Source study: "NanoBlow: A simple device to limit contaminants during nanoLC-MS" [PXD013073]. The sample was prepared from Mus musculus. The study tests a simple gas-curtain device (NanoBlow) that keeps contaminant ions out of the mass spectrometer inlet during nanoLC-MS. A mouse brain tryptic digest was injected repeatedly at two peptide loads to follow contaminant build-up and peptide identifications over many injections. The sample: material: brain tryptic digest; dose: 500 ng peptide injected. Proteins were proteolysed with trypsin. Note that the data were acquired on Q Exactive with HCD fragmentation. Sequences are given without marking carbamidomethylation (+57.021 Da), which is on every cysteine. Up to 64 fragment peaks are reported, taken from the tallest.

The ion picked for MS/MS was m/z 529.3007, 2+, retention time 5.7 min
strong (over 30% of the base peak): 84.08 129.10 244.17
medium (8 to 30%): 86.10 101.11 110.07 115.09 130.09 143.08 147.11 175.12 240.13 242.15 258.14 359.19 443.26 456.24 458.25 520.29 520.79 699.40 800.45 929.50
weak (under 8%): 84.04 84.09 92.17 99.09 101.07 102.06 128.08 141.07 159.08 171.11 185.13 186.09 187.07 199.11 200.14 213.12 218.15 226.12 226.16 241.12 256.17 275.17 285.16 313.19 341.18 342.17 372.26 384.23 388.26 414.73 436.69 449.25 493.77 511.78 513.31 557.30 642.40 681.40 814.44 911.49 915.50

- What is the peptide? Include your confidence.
  KETPTEKPK
ID confidence: 99%

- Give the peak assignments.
  147.11 -> y1, 244.17 -> y2, 372.26 -> y3, 699.40 -> y6, 800.45 -> y7, 929.50 -> y8, 258.14 -> b2, 359.19 -> b3, 456.24 -> b4, 557.30 -> b5, 814.44 -> b7, 911.49 -> b8, 129.10 -> y1-H2O, 130.09 -> y1-NH3, 226.16 -> y2-H2O, 242.15 -> y4-H2O^2+, 681.40 -> y6-H2O, 240.13 -> b2-H2O, 241.12 -> b2-NH3, 341.18 -> b3-H2O, 342.17 -> b3-NH3, 101.11 -> a1, 520.29 -> precursor-H2O^2+, 520.79 -> precursor-NH3^2+, 84.04 -> Imm-E-H2O, 84.08 -> Imm-K-NH3, 102.06 -> Imm-E

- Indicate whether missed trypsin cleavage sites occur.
  1, namely after K1.

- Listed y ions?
  y1, y2, y3, y6, y7 and y8.